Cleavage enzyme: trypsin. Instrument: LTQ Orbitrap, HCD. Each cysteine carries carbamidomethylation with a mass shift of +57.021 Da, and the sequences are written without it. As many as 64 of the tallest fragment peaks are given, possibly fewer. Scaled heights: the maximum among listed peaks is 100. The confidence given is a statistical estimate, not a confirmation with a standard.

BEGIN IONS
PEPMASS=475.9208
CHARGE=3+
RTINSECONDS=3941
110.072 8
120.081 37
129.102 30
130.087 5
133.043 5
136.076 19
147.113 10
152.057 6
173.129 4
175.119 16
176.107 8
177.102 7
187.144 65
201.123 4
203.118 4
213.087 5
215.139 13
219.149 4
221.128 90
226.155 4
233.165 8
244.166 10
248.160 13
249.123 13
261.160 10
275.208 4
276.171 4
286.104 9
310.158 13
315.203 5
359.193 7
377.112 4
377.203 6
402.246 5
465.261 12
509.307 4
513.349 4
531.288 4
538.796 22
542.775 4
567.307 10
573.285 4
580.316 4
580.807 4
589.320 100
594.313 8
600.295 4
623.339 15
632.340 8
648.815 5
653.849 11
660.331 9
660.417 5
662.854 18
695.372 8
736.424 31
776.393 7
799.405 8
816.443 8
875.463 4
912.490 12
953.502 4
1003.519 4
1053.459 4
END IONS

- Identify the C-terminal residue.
  It is arginine (R).

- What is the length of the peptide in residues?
  It has 11 residues.

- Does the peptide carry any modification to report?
  Modifications to report: none.

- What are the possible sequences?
  TFTFLREEVQR, high, 99%

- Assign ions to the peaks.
  175.119	y1
402.246	y3
531.288	y4
660.331	y5
465.261	y7^2
538.796	y8^2
589.320	y9^2
662.854	y10^2
249.123	b2
799.405	y6-NH3
912.490	y7-NH3
580.316	y9-H2O^2
580.807	y9-NH3^2
653.849	y10-H2O^2
221.128	a2
233.165	int(FL-CO)
261.160	int(FL)
120.081	imm(F)

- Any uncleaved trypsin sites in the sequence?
  missed=1; after R6.

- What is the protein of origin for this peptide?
  V-type proton ATPase subunit a (Tcirg1, Q91W06), residues 64 to 74.